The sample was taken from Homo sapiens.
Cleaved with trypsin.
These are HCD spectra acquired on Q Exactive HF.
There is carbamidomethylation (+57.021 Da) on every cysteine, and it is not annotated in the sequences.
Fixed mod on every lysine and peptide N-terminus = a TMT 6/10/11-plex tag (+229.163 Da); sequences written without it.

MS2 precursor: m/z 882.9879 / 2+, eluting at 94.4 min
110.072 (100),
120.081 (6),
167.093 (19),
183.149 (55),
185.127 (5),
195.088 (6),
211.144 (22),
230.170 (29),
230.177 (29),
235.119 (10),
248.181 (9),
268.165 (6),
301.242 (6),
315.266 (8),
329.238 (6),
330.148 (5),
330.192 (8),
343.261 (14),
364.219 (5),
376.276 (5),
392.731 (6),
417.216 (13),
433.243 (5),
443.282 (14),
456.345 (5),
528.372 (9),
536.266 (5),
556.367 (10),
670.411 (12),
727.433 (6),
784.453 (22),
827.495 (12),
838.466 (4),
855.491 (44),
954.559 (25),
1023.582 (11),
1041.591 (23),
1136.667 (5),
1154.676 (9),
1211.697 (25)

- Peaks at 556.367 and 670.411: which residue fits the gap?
  A residue mass of 114.043, that of asparagine (N), matches the observed gap of 114.044.

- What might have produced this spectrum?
  VNINGGAVSLGHPIGM
Confidence in the match: 0.99

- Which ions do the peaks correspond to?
  110.072  immonium H
183.149  internal PI-CO
855.491  b7
230.170  tag ion
954.559  b8
1211.697  b11
1041.591  b9
211.144  internal PI
784.453  b6
167.093  internal GH-CO
443.282  b2
417.216  y4
670.411  b4
827.495  a7
1023.582  b9-H2O
235.119  internal HP
556.367  b3
1154.676  b10
528.372  a3
268.165  internal PIG
329.238  b1
727.433  b5
301.242  a1
195.088  internal GH
1136.667  b10-H2O
838.466  b7-NH3